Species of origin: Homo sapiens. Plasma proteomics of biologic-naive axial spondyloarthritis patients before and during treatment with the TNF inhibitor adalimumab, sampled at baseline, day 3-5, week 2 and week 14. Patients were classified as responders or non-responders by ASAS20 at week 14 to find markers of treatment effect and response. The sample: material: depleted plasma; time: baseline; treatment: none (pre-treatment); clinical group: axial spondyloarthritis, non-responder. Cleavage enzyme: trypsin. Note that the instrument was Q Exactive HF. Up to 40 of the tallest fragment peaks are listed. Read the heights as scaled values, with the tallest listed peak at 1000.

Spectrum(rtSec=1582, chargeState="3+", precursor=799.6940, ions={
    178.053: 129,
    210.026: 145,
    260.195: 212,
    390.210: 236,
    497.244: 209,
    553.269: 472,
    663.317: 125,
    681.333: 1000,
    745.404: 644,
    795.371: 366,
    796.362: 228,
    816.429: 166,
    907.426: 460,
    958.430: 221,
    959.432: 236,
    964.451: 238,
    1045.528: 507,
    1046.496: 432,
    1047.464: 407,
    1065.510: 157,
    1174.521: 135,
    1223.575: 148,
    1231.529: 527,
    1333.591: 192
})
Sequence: RPGGEPSPEGTTGQSYNQ(deam)YSQR (confidence 0.35)
Peak labels:
mz,ion
390.210,y3 +SQR
553.269,y4 +Y
796.362,y6 +NQ(deam)
959.432,y7 +Y
1174.521,y9 +QS
1231.529,y10 +G
497.244,b5
681.333,b7 +PS
907.426,b9 +PE
964.451,b10 +G
1065.510,b11 +T
1223.575,b13 +TG
663.317,b7-H2O
1333.591,b14-H2O